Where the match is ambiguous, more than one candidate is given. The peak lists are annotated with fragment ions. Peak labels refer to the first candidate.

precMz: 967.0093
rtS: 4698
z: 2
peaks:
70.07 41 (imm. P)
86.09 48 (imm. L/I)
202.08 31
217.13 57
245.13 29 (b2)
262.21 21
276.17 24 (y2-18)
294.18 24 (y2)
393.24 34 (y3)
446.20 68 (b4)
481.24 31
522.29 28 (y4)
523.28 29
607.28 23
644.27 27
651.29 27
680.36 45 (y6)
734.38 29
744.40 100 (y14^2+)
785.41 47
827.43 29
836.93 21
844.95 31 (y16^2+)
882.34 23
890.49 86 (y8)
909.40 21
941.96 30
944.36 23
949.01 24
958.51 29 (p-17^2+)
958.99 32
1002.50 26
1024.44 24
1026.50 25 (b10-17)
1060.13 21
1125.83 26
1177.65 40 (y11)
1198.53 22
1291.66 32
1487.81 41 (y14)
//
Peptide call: MISNPVNSTVPIASEVFK
Chance of being right: 0.90
Lower-ranked matches: none
Modified residues: none
Matched intensity: 51%
Bond coverage: 8 of 17
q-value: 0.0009
Precursor neutral mass: 1932.004 Da
Stretches of unproven order: M1-I2, S3-N4, P5-N7, S8-V10, P11-I12, A13-S14, F17-K18

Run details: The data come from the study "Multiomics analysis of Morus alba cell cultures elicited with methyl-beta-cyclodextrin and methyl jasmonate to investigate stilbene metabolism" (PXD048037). Sample from Morus alba. Lyophilized cells washed, phenol protein extraction, methanol/ammonium acetate precipitation, trypsin digestion, C18 cleanup; Agilent 1290 UHPLC with AdvanceBio Peptide mapping column, 3-40% ACN gradient, 6550 iFunnel Q-TOF, Auto MS/MS top 20, label-free. The proteins had been digested by trypsin. Recorded with CID fragmentation (instrument: 6550 iFunnel Q-TOF LC/MS).